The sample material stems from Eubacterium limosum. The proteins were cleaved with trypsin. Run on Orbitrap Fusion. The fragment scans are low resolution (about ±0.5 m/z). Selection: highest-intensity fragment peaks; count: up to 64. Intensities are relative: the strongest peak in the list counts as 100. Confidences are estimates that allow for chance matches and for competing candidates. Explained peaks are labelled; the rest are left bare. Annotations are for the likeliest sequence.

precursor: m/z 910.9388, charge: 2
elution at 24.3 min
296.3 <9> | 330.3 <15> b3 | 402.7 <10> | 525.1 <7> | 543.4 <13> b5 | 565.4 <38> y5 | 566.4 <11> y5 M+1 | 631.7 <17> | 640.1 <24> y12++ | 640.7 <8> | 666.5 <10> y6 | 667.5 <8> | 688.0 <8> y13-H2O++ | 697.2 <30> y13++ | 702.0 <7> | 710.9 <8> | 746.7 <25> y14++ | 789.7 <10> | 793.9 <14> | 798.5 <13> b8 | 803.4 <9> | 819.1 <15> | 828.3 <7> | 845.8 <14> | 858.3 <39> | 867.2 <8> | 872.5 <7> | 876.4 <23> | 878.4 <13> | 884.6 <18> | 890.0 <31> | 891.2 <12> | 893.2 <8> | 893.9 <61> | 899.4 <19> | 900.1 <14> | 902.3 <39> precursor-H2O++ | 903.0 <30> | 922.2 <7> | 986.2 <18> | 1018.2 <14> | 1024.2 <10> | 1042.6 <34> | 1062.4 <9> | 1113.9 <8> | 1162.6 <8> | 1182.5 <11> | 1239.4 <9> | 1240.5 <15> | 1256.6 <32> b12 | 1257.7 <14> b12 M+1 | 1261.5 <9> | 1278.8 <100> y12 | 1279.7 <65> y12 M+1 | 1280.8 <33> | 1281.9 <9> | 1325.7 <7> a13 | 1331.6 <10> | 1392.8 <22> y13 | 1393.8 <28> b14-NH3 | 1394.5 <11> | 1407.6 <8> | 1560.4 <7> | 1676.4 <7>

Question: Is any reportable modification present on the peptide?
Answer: The answer is no.

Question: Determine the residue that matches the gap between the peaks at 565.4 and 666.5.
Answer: Measured gap 101.1 versus residue mass 101.0: a match to threonine (T).

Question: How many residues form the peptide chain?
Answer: Number of residues: 17.

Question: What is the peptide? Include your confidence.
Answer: SELVNPGTDNQTPGTYK, 99%

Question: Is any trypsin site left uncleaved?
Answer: None present.